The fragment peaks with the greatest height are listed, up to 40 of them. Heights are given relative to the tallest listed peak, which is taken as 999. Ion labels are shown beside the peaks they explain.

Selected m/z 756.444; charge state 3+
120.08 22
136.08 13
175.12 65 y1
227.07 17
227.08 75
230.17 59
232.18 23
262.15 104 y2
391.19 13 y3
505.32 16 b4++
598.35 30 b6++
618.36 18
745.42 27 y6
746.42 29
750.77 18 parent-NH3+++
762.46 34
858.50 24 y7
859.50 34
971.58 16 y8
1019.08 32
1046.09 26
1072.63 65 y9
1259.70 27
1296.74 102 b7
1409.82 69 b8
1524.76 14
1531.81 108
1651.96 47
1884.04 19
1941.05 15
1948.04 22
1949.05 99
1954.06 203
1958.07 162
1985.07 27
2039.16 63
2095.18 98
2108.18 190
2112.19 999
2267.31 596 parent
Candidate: [+304.2071]-K[+304.2071]GNTGETLLQLLESR, 99%
PTMs: a TMTpro tag on the N-terminus and a TMTpro tag on K1 | Chemical formula: C86[13C]14H173N23[15N]4O31 | Intensity explained: 32% | Cleavages seen: 8 of 14

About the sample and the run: The sample was digested using trypsin. Acquired on Orbitrap Exploris 480. Note that fragments of known charge are reported as if singly charged.